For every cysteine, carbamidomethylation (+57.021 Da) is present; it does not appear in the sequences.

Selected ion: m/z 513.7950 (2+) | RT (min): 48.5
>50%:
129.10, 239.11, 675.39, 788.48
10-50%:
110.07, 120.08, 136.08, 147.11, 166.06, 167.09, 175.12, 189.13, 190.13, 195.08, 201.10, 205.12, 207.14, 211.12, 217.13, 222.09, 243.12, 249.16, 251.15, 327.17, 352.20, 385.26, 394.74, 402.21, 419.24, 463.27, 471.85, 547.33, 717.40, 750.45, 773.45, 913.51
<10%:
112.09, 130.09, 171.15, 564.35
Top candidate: THLGAKPFR (99%)
Chemical formula: C47H75N15O11 | Intensity explained: 48% | Bonds covered: 6 of 8 | Observed mass: 1025.575 Da | Order not fixed by the main ion series: G4-A5, P7-F8
Annotated peaks: {"110.07": "immonium H", "112.09": "immonium R-NH3", "120.08": "immonium F", "175.12": "y1", "211.12": "a2", "239.11": "b2", "251.15": "int. HL", "352.20": "b3", "394.74": "y7++", "402.21": "y3-NH3", "419.24": "y3", "463.27": "y8++", "547.33": "y4", "675.39": "y6", "788.48": "y7"}

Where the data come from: MS/MS fragmentation: HCD. The sample consists of synthetic peptides.